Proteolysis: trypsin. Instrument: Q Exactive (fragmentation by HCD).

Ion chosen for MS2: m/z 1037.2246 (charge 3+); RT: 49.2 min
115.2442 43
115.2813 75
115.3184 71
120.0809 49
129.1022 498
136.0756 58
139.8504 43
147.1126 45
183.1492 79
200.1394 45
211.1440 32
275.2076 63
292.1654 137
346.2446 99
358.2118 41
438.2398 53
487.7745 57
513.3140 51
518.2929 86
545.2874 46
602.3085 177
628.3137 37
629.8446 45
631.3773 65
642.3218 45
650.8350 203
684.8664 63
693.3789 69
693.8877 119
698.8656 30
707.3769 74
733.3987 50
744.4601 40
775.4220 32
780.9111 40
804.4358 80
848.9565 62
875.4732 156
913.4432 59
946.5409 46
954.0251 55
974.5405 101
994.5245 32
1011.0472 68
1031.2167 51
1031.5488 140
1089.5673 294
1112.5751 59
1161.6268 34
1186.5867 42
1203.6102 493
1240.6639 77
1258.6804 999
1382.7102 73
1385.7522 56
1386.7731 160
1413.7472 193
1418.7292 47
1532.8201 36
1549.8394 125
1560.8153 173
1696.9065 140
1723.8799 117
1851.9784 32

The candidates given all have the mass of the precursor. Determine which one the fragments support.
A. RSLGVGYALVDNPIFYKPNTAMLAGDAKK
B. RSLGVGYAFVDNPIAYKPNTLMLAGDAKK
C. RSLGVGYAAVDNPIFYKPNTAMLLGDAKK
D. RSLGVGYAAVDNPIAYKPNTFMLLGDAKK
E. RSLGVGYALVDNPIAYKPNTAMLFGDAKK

C. b and y ions matched to peaks: 8 for A, 20 for B, 37 for C, 25 for D and 8 for E.

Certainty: 99%
Explained peaks: imm. F (120.08); y1-H2O (129.10); imm. Y (136.08); y1 (147.11); internal PI-CO (183.15); internal AK (200.14); internal PI (211.14); y2 (275.21); internal YK (292.17); y3 (346.24); internal PIF (358.21); b9²⁺ (438.24); b10²⁺ (487.77); b5 (513.31); y5 (518.29); b11²⁺ (545.29); b12²⁺ (602.31); internal PNTAML (628.31); y12²⁺ (629.84); y6 (631.38); b13-NH3²⁺ (642.32); b13²⁺ (650.84); y13²⁺ (693.89); b14-NH3²⁺ (698.87); b14²⁺ (707.38); b7 (733.40); y7 (744.46); y14²⁺ (775.42); b15²⁺ (780.91); b8 (804.44); y15²⁺ (848.96); b9 (875.47); y9 (946.54); y17²⁺ (954.03); b10 (974.54); y18²⁺ (1011.05); p-H2O³⁺ (1031.22); p-NH3³⁺ (1031.55); b11 (1089.57); y11 (1161.63); b12-NH3 (1186.59); b12 (1203.61); y12-H2O (1240.66); y12 (1258.68); b26²⁺ (1382.71); a14 (1385.75); y13 (1386.77); b14 (1413.75); y14-NH3 (1532.82); y14 (1549.84); b15 (1560.82); y15 (1696.91); b16 (1723.88); b17 (1851.98)